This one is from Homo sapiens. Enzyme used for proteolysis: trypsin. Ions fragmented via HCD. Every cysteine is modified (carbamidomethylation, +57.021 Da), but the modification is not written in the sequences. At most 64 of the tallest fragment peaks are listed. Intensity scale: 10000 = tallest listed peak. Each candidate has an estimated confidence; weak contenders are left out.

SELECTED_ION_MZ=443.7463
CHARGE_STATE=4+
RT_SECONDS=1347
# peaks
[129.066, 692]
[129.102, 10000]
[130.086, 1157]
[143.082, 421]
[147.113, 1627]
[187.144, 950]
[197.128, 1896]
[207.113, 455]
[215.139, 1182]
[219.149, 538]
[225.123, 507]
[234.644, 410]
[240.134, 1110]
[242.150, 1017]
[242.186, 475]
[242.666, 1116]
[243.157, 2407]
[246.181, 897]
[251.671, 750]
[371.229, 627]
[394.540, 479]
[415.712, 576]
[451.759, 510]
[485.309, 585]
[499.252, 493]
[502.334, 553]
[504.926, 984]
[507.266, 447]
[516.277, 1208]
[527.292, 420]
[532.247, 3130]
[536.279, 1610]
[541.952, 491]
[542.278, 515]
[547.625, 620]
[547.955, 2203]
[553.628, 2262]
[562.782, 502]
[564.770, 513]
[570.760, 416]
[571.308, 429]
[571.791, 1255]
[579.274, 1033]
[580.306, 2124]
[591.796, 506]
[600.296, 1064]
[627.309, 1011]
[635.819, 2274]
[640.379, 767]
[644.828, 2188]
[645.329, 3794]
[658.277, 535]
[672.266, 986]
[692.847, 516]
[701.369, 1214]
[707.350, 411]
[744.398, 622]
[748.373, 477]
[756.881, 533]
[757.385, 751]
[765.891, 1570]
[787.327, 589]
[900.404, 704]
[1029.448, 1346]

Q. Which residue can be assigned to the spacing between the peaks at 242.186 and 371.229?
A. Gap 129.043: glutamate (E), residue mass 129.043.

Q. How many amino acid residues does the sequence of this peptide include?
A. Its length is 14 residues.

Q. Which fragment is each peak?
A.
  147.113 y(1)+
  246.181 y(2)+
  502.334 y(4)+
  251.671 y(4)++
  451.759 y(7)++
  516.277 y(8)++
  580.306 y(9)++
  644.828 y(10)++
  701.369 y(11)++
  765.891 y(12)++
  553.628 y(13)+++
  242.186 b(2)+
  371.229 b(3)+
  635.819 b(10)++
  129.102 y(1)-H2O+
  130.086 y(1)-NH3+
  485.309 y(4)-NH3+
  243.157 y(4)-NH3++
  571.791 y(9)-NH3++
  756.881 y(12)-H2O++
  757.385 y(12)-NH3++
  627.309 b(10)-NH3++

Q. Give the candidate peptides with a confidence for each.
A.
* IKELEQEREDQKVK (prob. 0.99)

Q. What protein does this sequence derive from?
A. Survival of motor neuron-related-splicing factor 30 (SMNDC1, O75940), residues 164 to 177.

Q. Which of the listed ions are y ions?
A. y1, y2, y4, y7, y8, y9, y10, y11, y12 and y13.

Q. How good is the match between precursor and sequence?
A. Theory gives m/z 443.7442; the error is then +4.8 ppm.

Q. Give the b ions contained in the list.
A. b2, b3 and b10.